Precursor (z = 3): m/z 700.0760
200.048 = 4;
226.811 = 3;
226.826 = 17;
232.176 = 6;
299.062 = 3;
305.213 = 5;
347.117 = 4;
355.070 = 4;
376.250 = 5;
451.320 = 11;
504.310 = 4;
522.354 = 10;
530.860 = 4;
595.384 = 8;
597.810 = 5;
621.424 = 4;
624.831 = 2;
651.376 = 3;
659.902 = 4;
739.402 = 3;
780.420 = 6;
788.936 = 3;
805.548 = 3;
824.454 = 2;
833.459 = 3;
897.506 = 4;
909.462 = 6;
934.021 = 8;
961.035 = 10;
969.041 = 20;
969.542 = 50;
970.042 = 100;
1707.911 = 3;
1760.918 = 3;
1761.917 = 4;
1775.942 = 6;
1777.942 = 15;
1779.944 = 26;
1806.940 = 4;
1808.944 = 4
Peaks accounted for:
305.213 → tag ion
376.250 → b1
451.320 → y1
504.310 → b2
522.354 → y2
530.860 → y7^2
595.384 → y8^2
597.810 → b7^2
621.424 → y3
651.376 → b3
659.902 → y9^2
739.402 → b10^2
780.420 → b4
788.936 → b11^2
805.548 → y5
824.454 → b12^2
909.462 → b5
Peptide matches:
1. (+304.21)-AQFEEERVALVAK(+304.21) - 99%
Formula: C82[13C]14H158N20[15N]4O27
Precursor error: -0.8 ppm
Intensity explained: 22%
Bond coverage: 11 of 12
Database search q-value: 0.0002

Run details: The proteins were cleaved with trypsin. Instrument: Orbitrap Fusion Lumos.